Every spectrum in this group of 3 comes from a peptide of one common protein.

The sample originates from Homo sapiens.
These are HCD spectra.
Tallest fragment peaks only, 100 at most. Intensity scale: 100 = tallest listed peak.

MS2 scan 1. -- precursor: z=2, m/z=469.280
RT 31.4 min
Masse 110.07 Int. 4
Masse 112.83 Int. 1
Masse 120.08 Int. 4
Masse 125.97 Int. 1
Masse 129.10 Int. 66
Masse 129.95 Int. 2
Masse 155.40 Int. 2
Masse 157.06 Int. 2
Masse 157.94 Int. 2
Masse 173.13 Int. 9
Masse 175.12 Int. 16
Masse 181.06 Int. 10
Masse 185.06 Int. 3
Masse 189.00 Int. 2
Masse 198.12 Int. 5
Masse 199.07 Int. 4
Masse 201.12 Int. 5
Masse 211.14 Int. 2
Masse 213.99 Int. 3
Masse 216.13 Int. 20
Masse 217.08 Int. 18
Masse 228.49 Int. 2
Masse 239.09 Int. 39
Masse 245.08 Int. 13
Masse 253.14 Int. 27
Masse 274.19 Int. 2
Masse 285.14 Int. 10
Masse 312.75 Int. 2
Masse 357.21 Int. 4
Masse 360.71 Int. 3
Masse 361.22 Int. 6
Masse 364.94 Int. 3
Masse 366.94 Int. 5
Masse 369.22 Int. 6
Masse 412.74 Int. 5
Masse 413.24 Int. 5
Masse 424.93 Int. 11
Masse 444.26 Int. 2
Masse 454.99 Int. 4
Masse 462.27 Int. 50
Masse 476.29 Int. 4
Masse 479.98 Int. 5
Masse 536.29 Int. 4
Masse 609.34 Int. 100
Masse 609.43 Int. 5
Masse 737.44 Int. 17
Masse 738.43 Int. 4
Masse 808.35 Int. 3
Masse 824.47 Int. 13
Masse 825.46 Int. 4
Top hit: LSKFTSVR (confidence 99%)
Fragment ions: y5 609.34; y4 462.27; int(SK) 216.13; y6 737.44; y1 175.12; y7 824.47; a2 173.13; y6++ 369.22; y3 361.22; y7++ M+1 413.24; y7++ 412.74; b2 201.12; int(SK-H2O) 198.12; b4 476.29; imm F 120.08; y6-NH3++ 360.71; y4-H2O 444.26; y2 274.19

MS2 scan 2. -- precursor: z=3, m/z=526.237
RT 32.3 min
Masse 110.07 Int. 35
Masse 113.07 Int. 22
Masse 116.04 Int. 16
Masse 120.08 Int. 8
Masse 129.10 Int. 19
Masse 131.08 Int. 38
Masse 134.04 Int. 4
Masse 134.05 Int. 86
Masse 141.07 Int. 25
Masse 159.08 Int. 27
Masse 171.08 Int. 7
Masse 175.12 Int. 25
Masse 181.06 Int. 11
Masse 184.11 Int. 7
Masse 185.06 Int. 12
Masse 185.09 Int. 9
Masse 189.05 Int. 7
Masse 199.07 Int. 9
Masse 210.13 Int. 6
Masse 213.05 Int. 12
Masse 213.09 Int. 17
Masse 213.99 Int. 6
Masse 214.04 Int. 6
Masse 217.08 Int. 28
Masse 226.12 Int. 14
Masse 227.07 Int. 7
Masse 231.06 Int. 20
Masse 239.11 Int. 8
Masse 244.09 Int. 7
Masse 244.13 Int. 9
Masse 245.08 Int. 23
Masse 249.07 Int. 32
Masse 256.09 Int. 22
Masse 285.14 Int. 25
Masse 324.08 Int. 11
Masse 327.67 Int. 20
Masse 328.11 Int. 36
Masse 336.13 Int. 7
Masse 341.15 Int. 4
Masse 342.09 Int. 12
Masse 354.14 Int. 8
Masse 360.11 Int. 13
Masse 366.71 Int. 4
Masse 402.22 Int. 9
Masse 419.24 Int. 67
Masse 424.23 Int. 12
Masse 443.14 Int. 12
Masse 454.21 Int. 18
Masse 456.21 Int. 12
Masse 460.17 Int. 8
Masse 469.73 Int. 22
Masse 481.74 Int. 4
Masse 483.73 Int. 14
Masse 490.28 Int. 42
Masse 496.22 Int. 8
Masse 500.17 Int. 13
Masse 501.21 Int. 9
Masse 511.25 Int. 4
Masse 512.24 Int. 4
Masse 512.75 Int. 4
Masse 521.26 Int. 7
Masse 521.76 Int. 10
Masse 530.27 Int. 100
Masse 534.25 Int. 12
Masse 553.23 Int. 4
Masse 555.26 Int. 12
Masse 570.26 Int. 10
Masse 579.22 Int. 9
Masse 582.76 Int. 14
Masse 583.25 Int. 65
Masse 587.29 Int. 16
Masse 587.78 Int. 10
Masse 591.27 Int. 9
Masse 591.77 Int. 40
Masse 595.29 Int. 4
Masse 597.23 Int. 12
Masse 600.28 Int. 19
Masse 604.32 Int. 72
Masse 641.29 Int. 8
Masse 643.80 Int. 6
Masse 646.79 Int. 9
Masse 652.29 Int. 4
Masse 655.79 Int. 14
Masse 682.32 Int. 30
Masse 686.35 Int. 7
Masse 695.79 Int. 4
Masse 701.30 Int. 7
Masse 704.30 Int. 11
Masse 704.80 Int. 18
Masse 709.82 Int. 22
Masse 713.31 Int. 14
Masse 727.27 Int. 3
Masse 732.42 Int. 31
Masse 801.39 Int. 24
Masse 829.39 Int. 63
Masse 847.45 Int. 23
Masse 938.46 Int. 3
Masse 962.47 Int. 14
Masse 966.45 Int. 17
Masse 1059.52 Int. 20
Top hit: GTDEDPDDKNAPFR (confidence 99%)
Fragment ions: y9++ 530.27; y5 604.32; y3 419.24; y4 490.28; a2 131.08; int(DPD) 328.11; y6 732.42; b2 159.08; b2-H2O 141.07; y1 175.12; y7 847.45; y12++ 709.82; b3-H2O 256.09; y9 1059.52; y8 962.47; int(DED) 360.11; b5-H2O 500.17; int(PDDK) 456.21; int(DPDD) 443.14; y7++ 424.23; int(DED-H2O) 342.09; y9-NH3++ 521.76; y10++ 587.78; int(PDDKN) 570.26; y3-NH3 402.22; imm F 120.08; int(PDDKNA) 641.29; y9-H2O++ 521.26; y12-NH3++ 701.30; y11-NH3++ 643.80; y3++ 210.13; y8++ 481.74; y6++ 366.71

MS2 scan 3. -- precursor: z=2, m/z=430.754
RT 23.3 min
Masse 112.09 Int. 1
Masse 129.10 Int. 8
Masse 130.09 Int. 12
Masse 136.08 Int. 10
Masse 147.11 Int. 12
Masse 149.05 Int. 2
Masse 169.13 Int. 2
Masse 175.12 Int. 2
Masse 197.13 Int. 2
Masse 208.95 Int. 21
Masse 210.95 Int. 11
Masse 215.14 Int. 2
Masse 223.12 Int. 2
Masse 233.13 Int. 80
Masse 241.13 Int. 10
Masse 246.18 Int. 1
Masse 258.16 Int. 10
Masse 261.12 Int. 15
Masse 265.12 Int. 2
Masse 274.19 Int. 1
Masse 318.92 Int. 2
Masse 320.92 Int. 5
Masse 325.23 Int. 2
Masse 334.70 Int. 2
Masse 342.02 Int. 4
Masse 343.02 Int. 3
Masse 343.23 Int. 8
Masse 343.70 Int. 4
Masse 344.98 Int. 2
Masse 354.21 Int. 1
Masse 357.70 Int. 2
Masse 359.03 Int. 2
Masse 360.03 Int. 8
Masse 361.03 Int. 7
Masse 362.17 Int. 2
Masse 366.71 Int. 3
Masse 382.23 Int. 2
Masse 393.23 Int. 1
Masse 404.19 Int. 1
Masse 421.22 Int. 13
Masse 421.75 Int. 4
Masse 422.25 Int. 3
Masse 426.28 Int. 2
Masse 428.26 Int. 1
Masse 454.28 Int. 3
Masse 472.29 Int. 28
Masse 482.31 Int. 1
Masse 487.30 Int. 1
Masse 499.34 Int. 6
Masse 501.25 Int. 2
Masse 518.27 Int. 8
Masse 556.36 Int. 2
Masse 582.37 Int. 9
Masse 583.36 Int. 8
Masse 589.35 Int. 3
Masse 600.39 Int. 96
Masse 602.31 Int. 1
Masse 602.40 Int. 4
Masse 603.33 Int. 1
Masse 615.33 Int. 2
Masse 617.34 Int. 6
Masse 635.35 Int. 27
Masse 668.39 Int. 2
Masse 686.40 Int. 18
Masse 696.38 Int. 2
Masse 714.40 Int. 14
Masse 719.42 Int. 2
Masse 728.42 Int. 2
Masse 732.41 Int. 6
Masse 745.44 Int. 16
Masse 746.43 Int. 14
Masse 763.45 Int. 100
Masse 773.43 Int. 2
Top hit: PYTRPVK (confidence 99%)
Fragment ions: y6 763.45; y5 600.39; a2 233.13; a6 686.40; y6-H2O 745.44; b2 261.12; b6 714.40; int(YTR) 421.22; y1-NH3 130.09; y1 147.11; imm Y 136.08; int(TR) 258.16; y5-H2O 582.37; y5-NH3 583.36; b4 518.27; y1-H2O 129.10; y3 343.23; y4 499.34; precursor-H2O++ 421.75; precursor-NH3++ 422.25; int(TRPV) 454.28; b6-H2O 696.38; int(PV-CO) 169.13; b6++ 357.70; y3-H2O 325.23; b5 615.33; b4-NH3 501.25; b3 362.17; int(PV) 197.13; int(YT) 265.12; y6++ 382.23; y4-NH3 482.31; imm R-NH3 112.09; y2 246.18

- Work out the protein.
  WD repeat-containing protein 44 (WDR44, Q5JSH3).

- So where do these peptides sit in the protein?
  PYTRPVK (478-484), GTDEDPDDKNAPFR (583-596), LSKFTSVR (819-826).

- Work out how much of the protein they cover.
  The peptides cover 29 of the 913 residues, i.e. 3%.